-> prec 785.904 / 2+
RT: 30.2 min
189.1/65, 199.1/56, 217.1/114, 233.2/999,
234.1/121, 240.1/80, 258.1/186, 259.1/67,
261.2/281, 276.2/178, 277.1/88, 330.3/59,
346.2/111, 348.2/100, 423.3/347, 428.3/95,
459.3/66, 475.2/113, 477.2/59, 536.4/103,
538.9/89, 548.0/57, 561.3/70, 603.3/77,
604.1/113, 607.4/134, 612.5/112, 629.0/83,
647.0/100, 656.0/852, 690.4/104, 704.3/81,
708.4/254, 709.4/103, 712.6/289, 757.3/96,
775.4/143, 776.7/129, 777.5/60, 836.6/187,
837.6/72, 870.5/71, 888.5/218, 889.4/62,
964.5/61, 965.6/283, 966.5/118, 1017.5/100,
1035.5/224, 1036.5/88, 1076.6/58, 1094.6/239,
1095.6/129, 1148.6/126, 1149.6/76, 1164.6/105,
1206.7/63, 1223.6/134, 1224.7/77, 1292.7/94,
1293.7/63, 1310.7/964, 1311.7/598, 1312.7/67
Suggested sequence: FISEEEKTAIFEK [99%]
Mods: none | Bond coverage: 11 of 12 | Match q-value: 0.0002
Annotated peaks:
189.1/65 ?, 199.1/56 ?, 217.1/114 ?, 233.2/999 a2,
234.1/121 ?, 240.1/80 ?, 258.1/186 y2-18, 259.1/67 ?,
261.2/281 b2, 276.2/178 y2, 277.1/88 ?, 330.3/59 b3-18,
346.2/111 ?, 348.2/100 b3, 423.3/347 y3, 428.3/95 ?,
459.3/66 b4-18, 475.2/113 ?, 477.2/59 b4, 536.4/103 y4,
538.9/89 y9-18^2+, 548.0/57 y9^2+, 561.3/70 ?, 603.3/77 y10-18^2+,
604.1/113 ?, 607.4/134 y5, 612.5/112 y10^2+, 629.0/83 ?,
647.0/100 y11-18^2+, 656.0/852 y11^2+, 690.4/104 y6-18, 704.3/81 ?,
708.4/254 y6, 709.4/103 y6 M+1, 712.6/289 y12^2+, 757.3/96 ?,
775.4/143 ?, 776.7/129 ?, 777.5/60 ?, 836.6/187 y7,
837.6/72 y7 M+1, 870.5/71 ?, 888.5/218 ?, 889.4/62 ?,
964.5/61 b8, 965.6/283 y8, 966.5/118 y8 M+1, 1017.5/100 b9-18,
1035.5/224 b9, 1036.5/88 b9 M+1, 1076.6/58 y9-18, 1094.6/239 y9,
1095.6/129 y9 M+1, 1148.6/126 b10, 1149.6/76 b10 M+1, 1164.6/105 ?,
1206.7/63 y10-17, 1223.6/134 y10, 1224.7/77 y10 M+1, 1292.7/94 y11-18,
1293.7/63 ?, 1310.7/964 y11, 1311.7/598 y11 M+1, 1312.7/67 ?

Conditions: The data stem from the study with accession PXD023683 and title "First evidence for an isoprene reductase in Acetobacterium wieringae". Sample details: organism: enrichment culture (Acetobacterium wieringae and Comamonas sp.); material: cells; medium: H2/bicarbonate minimal medium; treatment: no isoprene; time: 10 days. Digestion enzyme: trypsin. Fragmentation was carried out by HCD, with Orbitrap Fusion Lumos as the instrument. Low-resolution MS/MS; allow 0.5 m/z on fragment masses.